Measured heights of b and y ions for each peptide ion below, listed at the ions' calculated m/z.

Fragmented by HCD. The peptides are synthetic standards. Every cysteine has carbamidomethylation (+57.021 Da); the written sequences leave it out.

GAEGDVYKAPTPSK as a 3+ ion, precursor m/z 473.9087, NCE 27
129.066 29 b2
147.113 5 y1
234.145 3 y2
258.108 2 b3
265.153 4 y5²⁺
331.198 21 y3
364.719 2 y7²⁺
432.245 2 y4
446.250 7 y8²⁺
495.785 8 y9²⁺
529.298 13 y5
553.298 6 y10²⁺
581.809 58 y11²⁺
600.335 16 y6
646.330 100 y12²⁺
681.849 1 y13²⁺
728.430 10 y7
891.493 10 y8
990.562 1 y9

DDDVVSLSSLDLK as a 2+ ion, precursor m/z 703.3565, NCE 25
147.113 3 y1
231.061 7 b2
260.197 4 y2
346.088 70 b3
375.224 5 y3
445.157 58 b4
481.282 1 y9²⁺
488.308 2 y4
544.225 17 b5
575.340 10 y5
631.257 5 b6
662.372 31 y6
744.341 2 b7
775.456 18 y7
831.373 2 b8
862.488 100 y8
961.556 94 y9
1060.625 8 y10
1175.652 5 y11

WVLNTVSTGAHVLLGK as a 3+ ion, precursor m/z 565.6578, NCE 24
204.134 5 y2
286.155 35 b2
317.218 2 y3
399.239 4 b3
430.302 2 y4
448.272 1 y9²⁺
491.788 7 y10²⁺
513.282 1 b4
529.371 1 y5
541.322 6 y11²⁺
591.846 9 y12²⁺
614.330 1 b5
648.867 23 y13²⁺
666.430 2 y6
705.409 100 y14²⁺
754.943 14 y15²⁺
794.488 3 y8
895.536 2 y9
982.568 9 y10
1081.636 2 y11

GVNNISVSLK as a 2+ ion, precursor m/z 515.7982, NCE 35
147.113 22 y1
157.097 32 b2
260.197 13 y2
271.140 9 b3
347.229 50 y3
385.183 5 b4
446.297 20 y4
498.267 5 b5
533.329 100 y5
646.413 37 y6
760.456 29 y7
874.499 65 y8

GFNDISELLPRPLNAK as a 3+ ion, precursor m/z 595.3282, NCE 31
147.113 9 y1
205.097 28 b2
218.150 4 y2
319.140 6 b3
332.193 2 y3
398.245 13 y7²⁺
434.167 12 b4
454.787 10 y8²⁺
511.329 14 y9²⁺
542.330 6 y5
547.251 2 b5
575.851 13 y10²⁺
619.367 100 y11²⁺
675.909 38 y12²⁺
698.431 2 y6
733.422 28 y13²⁺
790.444 41 y14²⁺
795.484 76 y7
908.568 23 y8
1021.652 13 y9
1150.694 5 y10
1237.726 17 y11

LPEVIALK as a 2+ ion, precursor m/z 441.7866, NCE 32
147.113 14 y1
211.144 4 b2
260.197 7 y2
331.234 11 y3
340.187 2 b3
385.245 100 y7²⁺
439.255 7 b4
444.318 10 y4
543.386 19 y5
623.376 4 b6
672.429 25 y6
769.482 20 y7

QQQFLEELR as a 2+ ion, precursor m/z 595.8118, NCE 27
175.119 16 y1
257.124 28 b2
288.203 37 y2
330.190 2 y5²⁺
385.183 7 b3
403.724 2 y6²⁺
417.246 39 y3
467.753 9 y7²⁺
531.783 3 y8²⁺
532.251 2 b4
546.288 100 y4
659.372 100 y5
806.441 90 y6
934.499 74 y7
1062.558 4 y8

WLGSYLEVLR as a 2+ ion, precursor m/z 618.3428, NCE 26
175.119 3 y1
288.203 3 y2
300.171 19 b2
357.192 3 b3
387.271 4 y3
444.224 2 b4
516.314 8 y4
629.398 13 y5
792.461 10 y6
879.493 10 y7
936.515 100 y8
1049.599 16 y9

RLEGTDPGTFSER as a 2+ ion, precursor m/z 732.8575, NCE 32
175.119 12 y1
270.192 1 b2
399.235 6 b3
557.304 1 b5
672.331 93 b6
793.384 100 y7
826.405 2 b8
927.453 3 b9
1066.480 4 y10
1074.521 2 b10
1195.523 2 y11
1290.596 3 b12
1308.607 2 y12